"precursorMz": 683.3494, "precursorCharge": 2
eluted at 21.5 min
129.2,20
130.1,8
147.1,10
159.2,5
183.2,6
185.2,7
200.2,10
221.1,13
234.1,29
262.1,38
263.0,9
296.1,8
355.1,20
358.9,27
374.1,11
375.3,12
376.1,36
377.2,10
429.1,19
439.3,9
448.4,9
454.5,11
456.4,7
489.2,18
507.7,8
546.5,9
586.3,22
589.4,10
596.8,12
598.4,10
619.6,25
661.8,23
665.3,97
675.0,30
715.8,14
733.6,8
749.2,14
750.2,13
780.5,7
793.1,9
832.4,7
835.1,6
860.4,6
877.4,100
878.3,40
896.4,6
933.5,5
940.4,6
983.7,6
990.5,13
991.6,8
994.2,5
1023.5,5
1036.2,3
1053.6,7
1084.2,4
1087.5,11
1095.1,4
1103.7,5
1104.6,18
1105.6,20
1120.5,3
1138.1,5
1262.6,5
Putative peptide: NFNLPYQDARK (firm)
Formula: C61H92N18O18
Matched intensity: 40%
Backbone bonds with an ion: 7 of 10
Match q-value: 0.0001
Neutral mass: 1364.684 Da
Order taken from the database: N1-F2, Q7-D8, A9-R10
Assignments:
* 147.1 = y1
* 374.1 = y3
* 877.4 = y7
* 439.3 = y7^2
* 990.5 = y8
* 1104.6 = y9
* 262.1 = b2
* 376.1 = b3
* 586.3 = b5
* 749.2 = b6
* 1087.5 = y9-NH3
* 234.1 = a2
* 489.2 = y4 or b4
* 377.2 = b3 iso1
* 878.3 = y7 iso1
* 991.6 = y8 iso1

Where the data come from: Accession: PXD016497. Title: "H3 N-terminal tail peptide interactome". Biological source: Xenopus laevis. Conditions of this sample: material: egg extract; extract: biotinylated H3.3 N-terminal tail peptide pull-down, streptavidin beads. The proteins were cleaved with trypsin. MS2 spectra: HCD, acquired on Orbitrap Fusion. Fragment tolerance: 0.5 m/z.